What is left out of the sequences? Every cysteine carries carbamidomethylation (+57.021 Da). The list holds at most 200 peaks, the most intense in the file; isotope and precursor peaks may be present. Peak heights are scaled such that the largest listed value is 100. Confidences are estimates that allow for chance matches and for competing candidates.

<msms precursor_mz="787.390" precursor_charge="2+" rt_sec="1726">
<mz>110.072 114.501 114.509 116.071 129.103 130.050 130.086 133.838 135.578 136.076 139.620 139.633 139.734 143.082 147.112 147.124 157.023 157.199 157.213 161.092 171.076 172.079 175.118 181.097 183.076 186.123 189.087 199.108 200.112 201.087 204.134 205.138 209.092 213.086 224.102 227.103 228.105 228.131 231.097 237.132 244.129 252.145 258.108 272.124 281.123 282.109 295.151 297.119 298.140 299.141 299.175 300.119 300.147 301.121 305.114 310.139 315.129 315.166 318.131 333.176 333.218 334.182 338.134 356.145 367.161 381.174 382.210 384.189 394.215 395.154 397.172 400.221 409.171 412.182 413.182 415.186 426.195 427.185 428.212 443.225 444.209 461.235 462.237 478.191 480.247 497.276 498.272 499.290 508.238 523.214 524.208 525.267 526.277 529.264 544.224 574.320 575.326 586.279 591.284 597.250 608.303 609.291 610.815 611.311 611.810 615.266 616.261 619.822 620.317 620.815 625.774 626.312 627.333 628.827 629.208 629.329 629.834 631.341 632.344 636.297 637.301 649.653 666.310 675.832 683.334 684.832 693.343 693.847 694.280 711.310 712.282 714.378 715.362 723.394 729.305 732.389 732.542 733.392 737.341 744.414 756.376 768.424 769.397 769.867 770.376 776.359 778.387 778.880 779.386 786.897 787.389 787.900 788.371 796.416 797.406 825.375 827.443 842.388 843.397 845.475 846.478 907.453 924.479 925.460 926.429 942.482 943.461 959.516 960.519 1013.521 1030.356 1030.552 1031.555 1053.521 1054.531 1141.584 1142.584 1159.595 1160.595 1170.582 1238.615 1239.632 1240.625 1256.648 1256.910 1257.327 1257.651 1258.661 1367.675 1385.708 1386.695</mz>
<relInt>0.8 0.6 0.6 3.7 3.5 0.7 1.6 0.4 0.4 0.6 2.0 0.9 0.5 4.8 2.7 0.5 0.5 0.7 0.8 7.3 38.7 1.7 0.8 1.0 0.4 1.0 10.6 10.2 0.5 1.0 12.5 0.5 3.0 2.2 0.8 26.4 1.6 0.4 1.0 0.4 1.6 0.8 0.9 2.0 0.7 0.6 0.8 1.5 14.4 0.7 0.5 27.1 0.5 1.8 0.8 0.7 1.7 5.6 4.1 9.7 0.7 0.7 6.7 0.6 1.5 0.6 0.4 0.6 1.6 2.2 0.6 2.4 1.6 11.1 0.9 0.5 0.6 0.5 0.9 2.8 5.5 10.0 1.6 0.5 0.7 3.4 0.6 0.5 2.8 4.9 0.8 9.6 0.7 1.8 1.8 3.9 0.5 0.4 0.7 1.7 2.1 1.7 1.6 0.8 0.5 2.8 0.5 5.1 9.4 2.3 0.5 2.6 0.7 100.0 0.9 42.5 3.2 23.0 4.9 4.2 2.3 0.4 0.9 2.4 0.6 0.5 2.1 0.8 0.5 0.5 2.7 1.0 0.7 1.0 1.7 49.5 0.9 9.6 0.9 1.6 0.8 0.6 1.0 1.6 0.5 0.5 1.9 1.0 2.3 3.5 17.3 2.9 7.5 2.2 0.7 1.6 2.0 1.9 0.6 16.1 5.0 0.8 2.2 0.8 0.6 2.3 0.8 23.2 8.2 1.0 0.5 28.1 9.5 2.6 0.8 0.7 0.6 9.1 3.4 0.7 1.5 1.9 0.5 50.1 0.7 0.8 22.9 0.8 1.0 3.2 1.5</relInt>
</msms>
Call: STEPEANITGLQEGK
Posterior probability: 0.99
PTMs: none | Formula: C65H108N18O27 | Calculated mass: 1572.7631 Da | Intensity explained: 85% | Backbone bonds with an ion: 13 of 14 | Protein: non-specific serine/threonine protein kinase (PSYICH_LOCUS4557, A0A9P0CR31) | Protein positions: 3607-3621 | Protein's organism: Psylliodes chrysocephalus | Order taken from the database: S1-T2
Peak identities: 628.827 y12 2+, 1256.648 y12, 732.389 y7, 629.329 y12 2+ M+1, 171.076 b2-H2O, 1030.552 y10, 300.119 b3-H2O, 227.103 internal EP, 959.516 y9, 631.341 y6, 1257.651 y12 M+1, 787.389 precursor 2+, 845.475 y8, 298.140 internal PEA, 204.134 y2, 412.182 internal PEAN, 189.087 b2, 199.108 internal EP-CO, 461.235 y4, 333.176 y3, 733.392 y7 M+1, 525.267 internal PEANI, 1031.555 y10 M+1, 620.317 y12-NH3 2+, 1159.595 y11, 960.519 y9 M+1, 161.092 a2, 338.134 internal EPE-H2O, 315.166 y3-H2O, 444.209 y4-NH3, 619.822 y12-H2O 2+, 846.478 y8 M+1, 632.344 y6 M+1, 318.131 b3, 574.320 y5, 129.103 y1-H2O, 1160.595 y11 M+1, 629.834 y12 2+ M+2, 209.092 internal EP-H2O, 443.225 y4-H2O, 615.266 b6, 147.112 y1, 712.282 b7-NH3, 626.312 internal PEANIT, 400.221 internal ANIT, 620.815 y12-NH3 2+ M+1, 942.482 y9-NH3, 213.086 internal TE-H2O, 693.343 y13 2+, 778.387 precursor-H2O 2+, 842.388 b8, 301.121 b3-H2O M+1, 544.224 b5, 597.250 b6-H2O, 172.079 b2-H2O M+1, 315.129 internal EAN, 729.305 b7, 130.086 y1-NH3, 462.237 y4 M+1, 228.105 internal EP M+1, 297.119 internal EAN-H2O, 186.123 y2-H2O, 714.378 y7-H2O, 1013.521 y10-NH3, 1367.675 y13-H2O, 201.087 internal EA, 231.097 internal TE, 428.212 internal EANI, 258.108 internal QE, 413.182 internal PEAN M+1, 1258.661 y12 M+2, 693.847 y13 2+ M+1, 299.141 internal PEA M+1, 715.362 y7-NH3, 334.182 y3 M+1, 1141.584 y11-H2O, 843.397 b8 M+1, 397.172 b4-H2O, 1142.584 y11-H2O M+1, 356.145 internal EPE, 427.185 internal EPEA, 415.186 b4, 575.326 y5 M+1, 684.832 y13-NH3 2+, 200.112 internal EP-CO M+1, 205.138 y2 M+1, 183.076 internal EA-H2O

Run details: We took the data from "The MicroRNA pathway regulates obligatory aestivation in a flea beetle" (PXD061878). Source organism: Psylliodes chrysocephalus. Sample details: material: whole body, adult females (pool of 4). Peptides were generated by digestion with trypsin. Instrument and fragmentation method: Q Exactive, HCD.